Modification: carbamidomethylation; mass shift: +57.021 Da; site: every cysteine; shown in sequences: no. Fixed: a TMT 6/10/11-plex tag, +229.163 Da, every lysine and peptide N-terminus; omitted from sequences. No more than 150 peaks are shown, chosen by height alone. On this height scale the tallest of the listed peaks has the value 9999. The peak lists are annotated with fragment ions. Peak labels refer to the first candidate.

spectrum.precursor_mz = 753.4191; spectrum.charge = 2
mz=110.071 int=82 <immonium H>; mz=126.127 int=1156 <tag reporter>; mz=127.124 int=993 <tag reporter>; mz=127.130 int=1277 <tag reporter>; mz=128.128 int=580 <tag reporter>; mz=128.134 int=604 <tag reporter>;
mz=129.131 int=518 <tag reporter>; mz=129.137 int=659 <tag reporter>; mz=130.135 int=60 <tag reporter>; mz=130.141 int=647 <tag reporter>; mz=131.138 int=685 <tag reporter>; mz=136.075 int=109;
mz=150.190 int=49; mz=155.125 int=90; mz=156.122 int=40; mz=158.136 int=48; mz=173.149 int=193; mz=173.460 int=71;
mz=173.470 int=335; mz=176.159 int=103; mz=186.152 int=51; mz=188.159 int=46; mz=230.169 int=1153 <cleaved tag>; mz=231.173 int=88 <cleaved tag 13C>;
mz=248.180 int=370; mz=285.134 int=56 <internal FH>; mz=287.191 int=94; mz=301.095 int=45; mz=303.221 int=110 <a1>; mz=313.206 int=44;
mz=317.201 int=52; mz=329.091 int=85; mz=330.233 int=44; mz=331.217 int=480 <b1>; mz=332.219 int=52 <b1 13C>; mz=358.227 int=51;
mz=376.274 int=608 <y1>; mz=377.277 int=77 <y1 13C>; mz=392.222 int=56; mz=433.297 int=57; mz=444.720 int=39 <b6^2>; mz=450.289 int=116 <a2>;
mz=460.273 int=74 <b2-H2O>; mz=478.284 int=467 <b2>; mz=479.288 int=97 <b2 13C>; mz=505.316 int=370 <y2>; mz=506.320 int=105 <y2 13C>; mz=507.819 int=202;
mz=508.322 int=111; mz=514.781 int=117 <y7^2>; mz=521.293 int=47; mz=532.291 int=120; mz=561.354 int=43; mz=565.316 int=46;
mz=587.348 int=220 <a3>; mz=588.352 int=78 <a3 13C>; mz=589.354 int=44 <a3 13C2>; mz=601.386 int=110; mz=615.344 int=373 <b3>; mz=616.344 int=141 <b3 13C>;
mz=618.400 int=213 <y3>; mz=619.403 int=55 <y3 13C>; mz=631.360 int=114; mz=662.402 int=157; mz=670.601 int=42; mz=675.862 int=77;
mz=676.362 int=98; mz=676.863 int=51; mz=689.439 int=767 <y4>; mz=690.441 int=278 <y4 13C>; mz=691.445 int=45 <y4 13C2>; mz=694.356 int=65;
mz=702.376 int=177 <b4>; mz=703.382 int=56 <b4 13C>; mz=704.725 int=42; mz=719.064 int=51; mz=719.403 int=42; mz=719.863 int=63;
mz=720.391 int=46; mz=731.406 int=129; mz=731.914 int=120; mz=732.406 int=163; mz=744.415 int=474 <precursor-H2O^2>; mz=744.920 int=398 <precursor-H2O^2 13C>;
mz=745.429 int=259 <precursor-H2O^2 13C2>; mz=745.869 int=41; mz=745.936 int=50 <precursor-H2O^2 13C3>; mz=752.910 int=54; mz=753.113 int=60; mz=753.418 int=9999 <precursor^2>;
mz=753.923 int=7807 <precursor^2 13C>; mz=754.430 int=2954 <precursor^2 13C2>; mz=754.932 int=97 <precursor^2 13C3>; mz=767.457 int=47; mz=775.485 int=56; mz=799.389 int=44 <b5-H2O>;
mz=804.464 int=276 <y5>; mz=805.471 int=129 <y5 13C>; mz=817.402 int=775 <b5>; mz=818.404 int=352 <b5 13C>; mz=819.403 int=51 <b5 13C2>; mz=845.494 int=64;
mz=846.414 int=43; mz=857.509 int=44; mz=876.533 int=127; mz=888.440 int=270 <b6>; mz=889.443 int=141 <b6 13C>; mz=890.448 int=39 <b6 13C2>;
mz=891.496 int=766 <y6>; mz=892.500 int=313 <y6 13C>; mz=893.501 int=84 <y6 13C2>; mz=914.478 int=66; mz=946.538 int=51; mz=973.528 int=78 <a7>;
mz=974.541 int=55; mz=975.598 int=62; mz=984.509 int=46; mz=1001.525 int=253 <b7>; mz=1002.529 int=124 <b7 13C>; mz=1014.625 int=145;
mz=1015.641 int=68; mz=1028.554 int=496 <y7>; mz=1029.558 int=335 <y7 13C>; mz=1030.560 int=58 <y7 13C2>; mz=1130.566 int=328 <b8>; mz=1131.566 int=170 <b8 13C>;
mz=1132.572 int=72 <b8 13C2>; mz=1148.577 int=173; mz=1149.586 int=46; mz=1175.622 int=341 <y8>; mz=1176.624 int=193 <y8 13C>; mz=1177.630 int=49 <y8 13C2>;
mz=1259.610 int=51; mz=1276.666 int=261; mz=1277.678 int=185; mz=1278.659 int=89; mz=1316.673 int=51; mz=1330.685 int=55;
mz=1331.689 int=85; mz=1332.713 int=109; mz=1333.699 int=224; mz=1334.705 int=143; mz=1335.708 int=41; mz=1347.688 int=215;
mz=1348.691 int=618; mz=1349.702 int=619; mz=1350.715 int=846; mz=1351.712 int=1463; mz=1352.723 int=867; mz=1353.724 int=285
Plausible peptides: {"TFHSDAIEK": "99%"}
Modifications: only the fixed ones
Theoretical neutral mass: 1504.8291 Da
Precursor mass error: -3.6 ppm
Bonds covered: 8 of 8
Protein match: DUF1237 domain-containing protein (CTHT_0034030, G0S635)
Position in protein: 75-83
Neutral mass: 1504.824 Da
Likely also present: SNTVTITQGK/2 at m/z 753.95, with 433.297: y2, 532.291: b3, 561.354: y3, 631.360: b4, 662.402: y4, 732.406: b5, 775.485: y5, 845.494: b6, 876.533: y6, 946.538: b7, 975.598: y7

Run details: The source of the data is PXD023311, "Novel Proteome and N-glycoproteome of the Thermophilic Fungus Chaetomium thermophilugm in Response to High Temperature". Organism of origin: Thermochaetoides thermophila. Recorded for this sample: strain: CGMCC 3.17990; material: mycelium; medium: CCM medium; time: 3 days growth; temperature: 30, 50 and 55 °C mixed in one TMT set; fraction: 14. Peptides were generated by digestion with trypsin. Run on Q Exactive Plus, fragmented with HCD.